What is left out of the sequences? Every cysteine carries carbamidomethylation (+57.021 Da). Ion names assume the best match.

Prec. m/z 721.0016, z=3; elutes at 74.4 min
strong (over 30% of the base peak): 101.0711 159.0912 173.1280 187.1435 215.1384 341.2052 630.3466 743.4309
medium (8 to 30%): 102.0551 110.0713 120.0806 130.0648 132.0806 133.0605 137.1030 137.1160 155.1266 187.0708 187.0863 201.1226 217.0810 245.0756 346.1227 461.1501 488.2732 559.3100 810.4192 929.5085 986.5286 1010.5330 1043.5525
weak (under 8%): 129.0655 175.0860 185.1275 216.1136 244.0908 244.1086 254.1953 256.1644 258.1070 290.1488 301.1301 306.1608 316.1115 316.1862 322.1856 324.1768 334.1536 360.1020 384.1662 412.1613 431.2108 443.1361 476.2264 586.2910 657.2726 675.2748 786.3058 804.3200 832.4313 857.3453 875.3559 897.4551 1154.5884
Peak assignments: y1 +K[Label:13C(6)15N(2)] = 155.1266, y2 +W = 341.2052, y3 +F = 488.2732, y4 +A = 559.3100, y5 +A = 630.3466, y6 +L = 743.4309, y7 +W = 929.5085, y8 +G = 986.5286, y9 +G = 1043.5525, b2 +TL = 215.1384, b3 +T = 316.1862, b4 +D = 431.2108, b6 +ED = 675.2748, b7 +E = 804.3200, b8 +A = 875.3559, y1-H2O = 137.1160, y2-NH3 = 324.1768, y10-NH3 = 1154.5884, b6-H2O = 657.2726, b7-H2O = 786.3058, b8-H2O = 857.3453, a2 = 187.1435, LA internal = 185.1275, AD internal = 187.0708, GW-CO internal = 216.1136, TD internal = 217.0810, DQ internal = 244.0908, GW internal = 244.1086, DE internal = 245.0756, LAA internal = 256.1644, AAF internal = 290.1488, GGW internal = 301.1301, FW-CO internal = 306.1608, DEA internal = 316.1115, FW internal = 334.1536, TDE internal = 346.1227, DED internal = 360.1020, TDED internal = 461.1501, AAFW internal = 476.2264, Q immonium = 101.0711, E immonium = 102.0551, F immonium = 120.0806, W immonium = 159.0912
Rank 1: TLTDEDEADQGGWLAAFWK[Label:13C(6)15N(2)] (99%)
Modifications: a heavy SILAC label on K19 | Molecular formula: C91[13C]6H137N21[15N]2O33 | Theoretical neutral mass: 2159.9891 Da | Precursor mass error: -2.8 ppm | Matched intensity: 78% | Backbone bonds with an ion: 15 of 18 | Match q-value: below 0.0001 | Taxon: Homo sapiens | Measured neutral mass: 2159.983 Da | Stretches of unproven order: T1-L2, E5-D6, D9-Q10

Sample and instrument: Origin (species): Homo sapiens. Sample conditions: strain: HEK293T; material: nuclear extract pull-down; extract: mononucleosome pull-down, in-gel digest; bait: H2AK119ub1 mononucleosome and unmodified H2A mononucleosome mixed. Cleavage enzyme: trypsin. Instrument: Q Exactive; fragmentation: HCD.